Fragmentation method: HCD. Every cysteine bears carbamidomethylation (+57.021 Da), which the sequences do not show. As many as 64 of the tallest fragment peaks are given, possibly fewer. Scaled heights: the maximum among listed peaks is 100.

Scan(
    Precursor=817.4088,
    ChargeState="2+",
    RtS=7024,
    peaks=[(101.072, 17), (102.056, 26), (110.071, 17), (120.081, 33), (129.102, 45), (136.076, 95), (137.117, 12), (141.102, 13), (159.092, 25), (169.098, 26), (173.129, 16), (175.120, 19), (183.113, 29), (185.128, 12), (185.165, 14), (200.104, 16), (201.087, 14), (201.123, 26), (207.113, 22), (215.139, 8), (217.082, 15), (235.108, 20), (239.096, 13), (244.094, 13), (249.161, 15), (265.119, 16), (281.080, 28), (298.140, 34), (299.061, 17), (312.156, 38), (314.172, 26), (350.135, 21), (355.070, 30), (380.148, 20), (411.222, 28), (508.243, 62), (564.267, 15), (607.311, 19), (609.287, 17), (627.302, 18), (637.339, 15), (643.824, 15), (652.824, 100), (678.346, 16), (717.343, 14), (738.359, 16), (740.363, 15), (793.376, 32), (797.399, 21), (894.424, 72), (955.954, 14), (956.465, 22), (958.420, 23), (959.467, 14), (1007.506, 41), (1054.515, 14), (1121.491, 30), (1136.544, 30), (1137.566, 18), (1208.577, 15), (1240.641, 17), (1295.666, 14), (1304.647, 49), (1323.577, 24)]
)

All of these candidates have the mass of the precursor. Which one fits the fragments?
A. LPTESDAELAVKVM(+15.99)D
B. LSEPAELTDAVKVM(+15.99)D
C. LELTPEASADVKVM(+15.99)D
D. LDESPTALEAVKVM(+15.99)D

The answer is LSEPAELTDAVKVM(+15.99)D, option B. The b and y ion matches total 6 for A, 15 for B, 5 for C and 6 for D.

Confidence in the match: 0.99
Peaks accounted for: 102.06: immonium E | 141.10: int. PA-CO | 169.10: int. PA | 173.13: a2 | 183.11: b2-H2O | 201.09: int. AE | 201.12: b2 | 215.14: int. LT | 217.08: y2-CH4SO | 281.08: y2 | 298.14: int. EPA | 312.16: b3-H2O | 314.17: int. AEL | 380.15: y3 | 411.22: int. PAEL | 508.24: y4 | 607.31: y5 | 609.29: b6-H2O | 627.30: b6 | 643.82: y12-H2O++ | 652.82: y12++ | 678.35: y6 | 717.34: y13++ | 793.38: y7 | 894.42: y8 | 956.47: b9 | 1007.51: y9 | 1136.54: y10 | 1240.64: y12-CH4SO | 1304.65: y12